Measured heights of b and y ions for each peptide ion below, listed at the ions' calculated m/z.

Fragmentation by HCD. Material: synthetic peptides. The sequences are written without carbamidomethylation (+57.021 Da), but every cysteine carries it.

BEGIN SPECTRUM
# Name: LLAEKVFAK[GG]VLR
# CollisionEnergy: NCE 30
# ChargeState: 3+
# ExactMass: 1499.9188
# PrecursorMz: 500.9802
Ion m/z,I(rel),Annotation
175.119,5,y1
227.175,16,b2
288.203,4,y2
298.213,1,b3
315.208,1,y4 2+
350.727,1,y5 2+
387.271,5,y3
424.261,1,y6 2+
537.843,19,y8 2+
602.364,9,y9 2+
629.409,7,y4
637.883,100,y10 2+
654.419,1,b6
694.425,40,y11 2+
700.446,11,y5
847.515,33,y6
946.583,17,y7
1074.678,3,y8
END SPECTRUM

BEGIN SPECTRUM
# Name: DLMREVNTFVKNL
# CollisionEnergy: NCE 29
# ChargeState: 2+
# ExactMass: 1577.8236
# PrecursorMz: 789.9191
Ion m/z,I(rel),Annotation
132.102,8,y1
229.118,12,b2
246.145,20,y2
374.240,60,y3
429.711,2,b7 2+
473.308,12,y4
480.234,15,b8 2+
516.260,5,b4
553.769,5,b9 2+
603.303,5,b10 2+
645.302,2,b5
667.350,8,b11 2+
724.372,70,b12 2+
732.406,10,y12 2+
744.371,10,b6
858.414,10,b7
959.461,25,b8
1106.530,48,b9
1205.598,100,b10
1333.693,12,b11
END SPECTRUM

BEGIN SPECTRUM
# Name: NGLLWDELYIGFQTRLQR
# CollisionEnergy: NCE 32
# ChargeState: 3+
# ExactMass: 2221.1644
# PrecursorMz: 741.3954
Ion m/z,I(rel),Annotation
172.072,16,b2
175.119,5,y1
285.156,35,b3
398.240,4,b4
503.283,4,y8 2+
559.825,4,y9 2+
641.357,7,y10 2+
697.899,10,y11 2+
762.420,28,y12 2+
819.934,49,y13 2+
903.962,2,b15 2+
912.973,100,y14 2+
969.515,76,y15 2+
1026.057,5,y16 2+
1054.568,3,y17 2+
END SPECTRUM

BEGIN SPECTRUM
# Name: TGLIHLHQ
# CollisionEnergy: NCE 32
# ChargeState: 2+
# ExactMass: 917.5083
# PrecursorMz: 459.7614
Ion m/z,I(rel),Annotation
147.076,92,y1
159.076,41,b2
267.643,16,y4 2+
272.160,43,b3
284.135,100,y2
324.185,18,y5 2+
380.727,11,y6 2+
385.245,3,b4
386.727,4,b7 2+
397.219,39,y3
409.238,17,y7 2+
522.303,18,b5
534.278,61,y4
635.388,17,b6
647.362,45,y5
760.446,11,y6
772.446,8,b7
817.468,14,y7
END SPECTRUM

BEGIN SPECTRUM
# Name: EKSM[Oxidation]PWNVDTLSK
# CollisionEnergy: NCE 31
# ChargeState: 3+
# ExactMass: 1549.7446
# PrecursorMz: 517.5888
Ion m/z,I(rel),Annotation
147.113,21,y1
173.092,3,b3 2+
234.145,25,y2
246.610,3,b4 2+
258.145,5,b2
331.690,3,y6 2+
345.177,6,b3
347.229,11,y3
388.176,15,b6 2+
445.197,8,b7 2+
448.277,26,y4
492.212,54,b4
494.731,3,b8 2+
530.277,12,y9 2+
563.304,64,y5
589.265,21,b5
662.372,53,y6
711.358,5,y12 2+
775.344,8,b6
776.415,100,y7
889.387,15,b7
962.494,6,y8
1059.547,5,y9
END SPECTRUM

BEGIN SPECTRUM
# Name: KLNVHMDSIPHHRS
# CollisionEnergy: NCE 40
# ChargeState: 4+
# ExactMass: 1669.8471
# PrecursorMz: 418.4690
Ion m/z,I(rel),Annotation
106.050,3,y1
200.109,9,y3 2+
262.151,15,y2
268.638,28,y4 2+
296.682,1,b5 2+
317.164,45,y5 2+
356.229,3,b3
399.210,74,y3
406.193,9,y10 3+
419.716,6,b7 2+
455.298,4,b4
463.232,5,b8 2+
474.736,3,y8 2+
536.269,44,y4
540.256,4,y9 2+
592.357,5,b5
608.786,8,y10 2+
633.322,100,y5
746.406,4,y6
833.438,8,y7
925.456,1,b8
948.465,10,y8
1079.505,6,y9
END SPECTRUM

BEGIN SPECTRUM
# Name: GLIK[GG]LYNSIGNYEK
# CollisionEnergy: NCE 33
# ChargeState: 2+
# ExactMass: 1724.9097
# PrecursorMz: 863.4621
Ion m/z,I(rel),Annotation
147.113,30,y1
171.113,14,b2
276.155,20,y2
284.197,14,b3
439.219,31,y3
526.335,29,b4
553.262,11,y4
610.283,88,y5
639.419,16,b5
721.867,10,y11 2+
723.367,22,y6
778.409,13,y12 2+
810.399,37,y7
924.442,50,y8
1087.505,100,y9
1200.589,81,y10
1442.727,24,y11
END SPECTRUM

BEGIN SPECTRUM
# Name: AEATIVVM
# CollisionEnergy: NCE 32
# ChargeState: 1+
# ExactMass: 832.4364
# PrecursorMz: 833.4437
Ion m/z,I(rel),Annotation
150.058,2,y1
201.087,68,b2
249.127,19,y2
272.124,55,b3
373.172,100,b4
486.256,53,b5
585.324,28,b6
684.393,2,b7
END SPECTRUM